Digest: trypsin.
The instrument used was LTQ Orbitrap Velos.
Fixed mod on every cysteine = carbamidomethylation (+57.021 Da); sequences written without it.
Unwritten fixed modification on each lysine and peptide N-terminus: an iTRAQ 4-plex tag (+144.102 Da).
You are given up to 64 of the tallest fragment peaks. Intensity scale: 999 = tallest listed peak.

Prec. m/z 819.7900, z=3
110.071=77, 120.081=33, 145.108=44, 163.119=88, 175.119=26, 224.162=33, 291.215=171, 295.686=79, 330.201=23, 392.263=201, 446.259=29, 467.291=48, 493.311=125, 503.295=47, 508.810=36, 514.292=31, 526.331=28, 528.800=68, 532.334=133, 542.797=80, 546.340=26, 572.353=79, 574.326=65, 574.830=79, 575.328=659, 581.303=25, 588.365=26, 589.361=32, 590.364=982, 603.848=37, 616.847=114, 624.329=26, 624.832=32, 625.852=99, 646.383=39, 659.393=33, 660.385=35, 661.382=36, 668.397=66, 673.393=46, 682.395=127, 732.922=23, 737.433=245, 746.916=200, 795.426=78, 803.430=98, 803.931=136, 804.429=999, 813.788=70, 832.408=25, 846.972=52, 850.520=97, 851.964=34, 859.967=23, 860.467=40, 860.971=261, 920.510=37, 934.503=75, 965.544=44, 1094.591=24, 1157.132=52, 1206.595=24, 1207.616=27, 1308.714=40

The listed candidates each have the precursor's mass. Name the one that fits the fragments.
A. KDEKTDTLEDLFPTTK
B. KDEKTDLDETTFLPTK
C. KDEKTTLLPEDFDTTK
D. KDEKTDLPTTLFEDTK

It is A, KDEKTDTLEDLFPTTK.

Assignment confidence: 99%
Peak annotations: 120.081 -> F immonium, 145.108 -> tag ion, 291.215 -> y1, 295.686 -> y4^2, 392.263 -> y2, 467.291 -> b4^2, 493.311 -> y3, 503.295 -> int. EKT, 508.810 -> b5-H2O^2, 532.334 -> b2, 572.353 -> y4-H2O, 575.328 -> b6^2, 590.364 -> y4, 616.847 -> b7-H2O^2, 625.852 -> b7^2, 661.382 -> b3, 673.393 -> b8-H2O^2, 682.395 -> b8^2, 737.433 -> y5, 746.916 -> b9^2, 795.426 -> b10-H2O^2, 804.429 -> b10^2, 813.788 -> p-H2O^3, 850.520 -> y6, 851.964 -> b11-H2O^2, 860.971 -> b11^2, 934.503 -> b12^2, 965.544 -> y7, 1094.591 -> y8, 1308.714 -> y10